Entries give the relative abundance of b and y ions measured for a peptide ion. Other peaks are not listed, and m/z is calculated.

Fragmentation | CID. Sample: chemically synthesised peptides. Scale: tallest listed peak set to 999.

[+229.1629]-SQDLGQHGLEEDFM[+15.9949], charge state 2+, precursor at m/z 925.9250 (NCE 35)
313.1216	20	y(2)
428.1486	10	y(3)
445.2608	20	b(2)
498.2590	40	b(7) 2+
526.7698	100	b(8) 2+
557.1912	10	y(4)
560.2878	320	b(3)
561.2321	50	y(9) 2+
583.3118	90	b(9) 2+
647.8331	190	b(10) 2+
673.3718	80	b(4)
686.2338	20	y(5)
703.7983	20	y(12) 2+
712.3544	240	b(11) 2+
730.3933	50	b(5)
769.8679	999	b(12) 2+
799.3179	20	y(6)
843.4020	549	b(13) 2+
856.3393	60	y(7)
858.4518	230	b(6)
993.3982	100	y(8)
995.5108	220	b(7)
1052.5322	60	b(8)
1165.6163	110	b(9)
1178.4783	40	y(10)
1291.5624	130	y(11)
1294.6589	70	b(10)
1406.5892	10	y(12)
1423.7015	20	b(11)
1538.7284	30	b(12)

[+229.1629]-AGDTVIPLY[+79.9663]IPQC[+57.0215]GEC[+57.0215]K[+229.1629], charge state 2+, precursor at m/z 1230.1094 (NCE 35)
358.2288	20	b(2)
376.2757	70	y(1)
473.2557	300	b(3)
536.3064	40	y(2)
574.3034	130	b(4)
610.8019	10	y(8) 2+
665.3490	10	y(3)
673.3718	400	b(5)
722.3704	60	y(4)
732.3167	10	y(9) 2+
786.4559	999	b(6)
788.8588	140	y(10) 2+
837.3851	10	y(11) 2+
882.4011	80	y(5)
883.5087	60	b(7)
893.9272	10	y(12) 2+
943.4614	30	y(13) 2+
996.5927	60	b(8)
1010.4597	20	y(6)
1051.4987	20	y(15) 2+
1107.5125	380	y(7)
1220.5964	30	y(8)
1239.6223	230	b(9)
1352.7064	160	b(10)
1449.7592	20	b(11)
1463.6261	20	y(9)
1576.7102	110	y(10)
1577.8177	140	b(12)
1673.7629	200	y(11)
1786.8470	60	y(12)
1986.9631	10	y(14)

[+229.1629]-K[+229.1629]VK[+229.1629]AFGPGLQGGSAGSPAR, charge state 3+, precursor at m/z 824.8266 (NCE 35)
279.6534	10	y(6) 2+
294.2177	10	b(1) 2+
343.2088	80	y(3)
343.7519	20	b(2) 2+
430.2408	50	y(4)
444.2201	20	y(10) 2+
487.2623	90	y(5)
500.7621	20	y(11) 2+
522.3809	390	b(3) 2+
529.2729	30	y(12) 2+
558.2994	599	y(6)
577.7993	110	y(13) 2+
587.4281	320	b(1)
606.3100	20	y(14) 2+
631.4336	849	b(5) 2+
645.3315	70	y(7)
659.9443	679	b(6) 2+
686.4965	140	b(2)
702.3529	170	y(8)
708.4707	70	b(7) 2+
715.3628	30	y(16) 2+
736.9814	739	b(8) 2+
759.3744	749	y(9)
793.5235	689	b(9) 2+
857.5528	999	b(10) 2+
886.0635	190	b(11) 2+
887.4330	500	y(10)
893.9917	260	y(17) 2+
914.5742	250	b(12) 2+
943.5259	539	y(18) 2+
958.0903	210	b(13) 2+
993.6088	260	b(14) 2+
1000.5170	190	y(11)
1022.1196	390	b(15) 2+
1043.7544	140	b(3)
1057.5385	260	y(12)
1065.6355	679	b(16) 2+
1114.1620	70	b(17) 2+
1114.7915	110	b(4)
1149.6805	799	b(18) 2+
1154.5913	500	y(13)
1211.6127	609	y(14)
1261.8600	130	b(5)
1318.8813	170	b(6)
1358.6812	240	y(15)
1429.7183	170	y(16)
1472.9557	10	b(8)
1586.0397	20	b(9)
1786.9762	40	y(17)
1886.0446	30	y(18)

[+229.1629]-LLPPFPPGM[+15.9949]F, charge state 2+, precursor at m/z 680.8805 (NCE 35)
343.2543	40	b(1)
456.3383	519	b(2)
467.1959	20	y(4)
564.2487	939	y(5)
650.4438	20	b(4)
797.5123	999	b(5)
894.5651	20	b(6)
905.4226	539	y(8)

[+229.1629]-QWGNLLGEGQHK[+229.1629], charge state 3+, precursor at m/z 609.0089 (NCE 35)
188.6415	10	y(1) 2+
257.1710	450	y(2) 2+
321.2003	10	y(3) 2+
349.7110	310	y(4) 2+
358.2288	230	b(1)
376.2757	809	y(1)
414.2323	320	y(5) 2+
442.7430	200	y(6) 2+
499.2850	240	y(7) 2+
513.3347	999	y(2)
544.3081	80	b(2)
555.8271	120	y(8) 2+
601.3296	60	b(3)
641.3932	150	y(3)
698.4147	370	y(4)
715.3725	470	b(4)
725.3754	400	b(11) 2+
734.3989	450	y(11) 2+
827.4573	170	y(5)
828.4565	729	b(5)
884.4788	500	y(6)
941.5406	480	b(6)
997.5628	60	y(7)
998.5621	200	b(7)
1110.6469	20	y(8)
1127.6046	260	b(8)
1184.6261	80	b(9)
1312.6847	170	b(10)

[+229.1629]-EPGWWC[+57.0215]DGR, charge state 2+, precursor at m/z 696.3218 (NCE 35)
232.1404	430	y(2)
347.1674	40	y(3)
359.2128	529	b(1)
456.2656	20	b(2)
507.1980	40	y(4)
513.2870	60	b(3)
517.2191	50	y(8) 2+
699.3663	40	b(4)
879.3566	40	y(6)
885.4457	140	b(5)
936.3781	30	y(7)
1033.4309	999	y(8)
1045.4763	80	b(6)
1160.5033	879	b(7)
1217.5247	50	b(8)